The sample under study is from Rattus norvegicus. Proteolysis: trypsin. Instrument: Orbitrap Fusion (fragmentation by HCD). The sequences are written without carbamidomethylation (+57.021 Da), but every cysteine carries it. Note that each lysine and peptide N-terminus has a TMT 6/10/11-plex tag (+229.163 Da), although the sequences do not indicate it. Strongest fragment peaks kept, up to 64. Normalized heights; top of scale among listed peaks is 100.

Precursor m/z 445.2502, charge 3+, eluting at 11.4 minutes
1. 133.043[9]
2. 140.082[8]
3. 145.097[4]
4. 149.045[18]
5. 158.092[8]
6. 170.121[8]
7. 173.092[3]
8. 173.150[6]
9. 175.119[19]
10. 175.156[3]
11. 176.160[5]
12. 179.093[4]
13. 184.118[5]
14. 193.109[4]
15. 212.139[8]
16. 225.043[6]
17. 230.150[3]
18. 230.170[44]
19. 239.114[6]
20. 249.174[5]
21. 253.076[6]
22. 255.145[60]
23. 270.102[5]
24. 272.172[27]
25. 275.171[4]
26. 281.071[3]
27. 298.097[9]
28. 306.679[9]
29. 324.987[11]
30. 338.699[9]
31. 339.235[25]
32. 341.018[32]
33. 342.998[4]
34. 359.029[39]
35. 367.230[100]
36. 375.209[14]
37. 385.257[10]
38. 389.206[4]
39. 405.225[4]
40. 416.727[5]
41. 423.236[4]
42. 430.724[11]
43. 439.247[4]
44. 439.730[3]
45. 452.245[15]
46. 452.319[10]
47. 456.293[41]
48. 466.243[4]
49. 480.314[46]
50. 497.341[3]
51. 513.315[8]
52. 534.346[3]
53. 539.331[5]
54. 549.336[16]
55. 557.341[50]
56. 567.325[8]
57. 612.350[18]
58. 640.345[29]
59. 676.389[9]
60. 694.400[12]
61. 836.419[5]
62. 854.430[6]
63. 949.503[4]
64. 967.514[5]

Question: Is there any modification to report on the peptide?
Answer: Modifications to report: none.

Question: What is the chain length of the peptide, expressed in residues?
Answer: 9 residues long.

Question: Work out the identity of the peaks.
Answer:
133.04 immonium C(cam)
145.10 internal TA-CO
158.09 y1-NH3
173.09 internal TA
175.12 y1
184.12 b1++
230.17 whole tag
239.11 internal HT
255.15 y2-NH3
270.10 internal CH-CO
272.17 y2
298.10 internal CH
338.70 y6-H2O++
339.24 a1
367.23 b1
385.26 y3
389.21 b4++
423.24 internal HTAL
430.72 b5-H2O++
439.25 precursor-H2O+++
439.73 b5++
452.32 a2
456.29 y4
466.24 b6-H2O++
480.31 b2
539.33 y5-H2O
557.34 y5
612.35 a3
640.35 b3
676.39 y6-H2O
694.40 y6
836.42 y7-H2O
854.43 y7
967.51 y8

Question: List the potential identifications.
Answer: HLCHTALPR (confidence 99%)

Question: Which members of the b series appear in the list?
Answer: b1, b2, b3, b4 and b5.